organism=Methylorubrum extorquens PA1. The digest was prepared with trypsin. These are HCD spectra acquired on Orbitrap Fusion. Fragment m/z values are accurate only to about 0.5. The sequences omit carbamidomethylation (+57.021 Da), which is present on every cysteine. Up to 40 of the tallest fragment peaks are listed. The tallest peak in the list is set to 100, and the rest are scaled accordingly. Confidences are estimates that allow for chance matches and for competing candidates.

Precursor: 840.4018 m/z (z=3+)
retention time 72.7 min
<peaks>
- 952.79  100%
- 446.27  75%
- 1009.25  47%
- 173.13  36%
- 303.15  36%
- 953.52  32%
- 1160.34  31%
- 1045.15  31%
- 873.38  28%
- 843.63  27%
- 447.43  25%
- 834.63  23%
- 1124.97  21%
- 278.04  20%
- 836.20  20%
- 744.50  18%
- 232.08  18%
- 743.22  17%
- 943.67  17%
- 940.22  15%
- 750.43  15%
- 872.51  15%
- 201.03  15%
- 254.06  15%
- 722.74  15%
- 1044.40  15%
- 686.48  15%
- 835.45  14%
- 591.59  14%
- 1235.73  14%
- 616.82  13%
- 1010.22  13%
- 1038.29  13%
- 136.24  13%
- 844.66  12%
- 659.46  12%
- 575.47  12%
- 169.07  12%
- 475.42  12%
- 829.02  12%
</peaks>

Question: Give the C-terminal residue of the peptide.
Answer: That is lysine (K).

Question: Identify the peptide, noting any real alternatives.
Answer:
1. VTACAICGSDLHLYDHFIPAMK [secure, 99%]

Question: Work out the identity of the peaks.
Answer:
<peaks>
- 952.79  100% y_16²⁺
- 446.27  75% y_4
- 1009.25  47% y_17²⁺
- 173.13  36% a_2
- 303.15  36% unassigned
- 953.52  32% unassigned
- 1160.34  31% y_20²⁺
- 1045.15  31% unassigned
- 873.38  28% unassigned
- 843.63  27% y_7 or y_14²⁺
- 447.43  25% y_4 13C
- 834.63  23% parent-H2O³⁺
- 1124.97  21% y_19²⁺
- 278.04  20% y_2
- 836.20  20% unassigned
- 744.50  18% unassigned
- 232.08  18% unassigned
- 743.22  17% y_12²⁺
- 943.67  17% unassigned
- 940.22  15% unassigned
- 750.43  15% unassigned
- 872.51  15% y_15²⁺
- 201.03  15% b_2
- 254.06  15% b_3-H2O
- 722.74  15% unassigned
- 1044.40  15% y_18²⁺
- 686.48  15% y_11²⁺
- 835.45  14% unassigned
- 591.59  14% unassigned
- 1235.73  14% unassigned
- 616.82  13% unassigned
- 1010.22  13% unassigned
- 1038.29  13% unassigned
- 136.24  13% imm Y
- 844.66  12% unassigned
- 659.46  12% unassigned
- 575.47  12% unassigned
- 169.07  12% unassigned
- 475.42  12% unassigned
- 829.02  12% unassigned
</peaks>

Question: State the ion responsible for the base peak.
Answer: At m/z 952.79 the ion is y_16²⁺, which denotes the last 16 residues (CGSDLHLYDHFIPAMK), charge 2+.

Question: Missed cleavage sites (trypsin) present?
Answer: No.